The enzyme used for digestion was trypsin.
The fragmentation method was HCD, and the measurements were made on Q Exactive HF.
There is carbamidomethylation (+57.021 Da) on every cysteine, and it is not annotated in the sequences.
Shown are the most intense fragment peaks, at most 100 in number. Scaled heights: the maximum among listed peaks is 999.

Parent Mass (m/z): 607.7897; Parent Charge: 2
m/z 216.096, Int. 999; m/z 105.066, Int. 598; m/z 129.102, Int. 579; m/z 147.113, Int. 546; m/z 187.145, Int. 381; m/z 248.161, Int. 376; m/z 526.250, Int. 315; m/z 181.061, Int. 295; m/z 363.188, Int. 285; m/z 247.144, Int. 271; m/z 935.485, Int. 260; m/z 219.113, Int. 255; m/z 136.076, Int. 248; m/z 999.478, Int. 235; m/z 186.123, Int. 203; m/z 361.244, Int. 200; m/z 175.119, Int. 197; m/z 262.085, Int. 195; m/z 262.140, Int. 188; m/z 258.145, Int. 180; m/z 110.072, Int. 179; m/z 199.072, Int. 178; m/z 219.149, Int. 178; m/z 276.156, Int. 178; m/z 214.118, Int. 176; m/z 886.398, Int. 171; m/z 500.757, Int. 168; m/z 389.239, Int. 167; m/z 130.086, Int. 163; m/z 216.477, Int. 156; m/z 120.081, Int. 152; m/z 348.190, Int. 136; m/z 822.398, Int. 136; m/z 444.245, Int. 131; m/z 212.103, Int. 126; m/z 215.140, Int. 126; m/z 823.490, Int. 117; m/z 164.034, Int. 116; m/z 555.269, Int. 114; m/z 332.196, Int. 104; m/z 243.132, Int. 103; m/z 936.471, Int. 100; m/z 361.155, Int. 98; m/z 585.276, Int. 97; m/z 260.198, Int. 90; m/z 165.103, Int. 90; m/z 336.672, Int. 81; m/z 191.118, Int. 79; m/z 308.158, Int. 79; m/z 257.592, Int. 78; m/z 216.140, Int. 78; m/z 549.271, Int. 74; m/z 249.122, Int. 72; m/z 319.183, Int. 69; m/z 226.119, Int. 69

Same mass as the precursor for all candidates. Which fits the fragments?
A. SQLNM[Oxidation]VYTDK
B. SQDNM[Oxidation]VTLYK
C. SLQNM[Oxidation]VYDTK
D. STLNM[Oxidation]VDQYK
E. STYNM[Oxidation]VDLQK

SQLNM[Oxidation]VYTDK, choice A. Number of matched b and y ions: 7 for A, 3 for B, 5 for C, 1 for D and 1 for E.

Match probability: 0.99
Marked peaks: {"129.102": "y1-H2O", "130.086": "y1-NH3", "136.076": "immonium Y", "147.113": "y1", "199.072": "b2-NH3", "216.096": "b2", "262.140": "y2", "361.155": "internal-NM[Oxidation]V", "363.188": "y3", "526.250": "y4", "555.269": "y9-H2O²⁺", "822.398": "y7-CH4SO", "886.398": "y7", "935.485": "y8-CH4SO", "999.478": "y8"}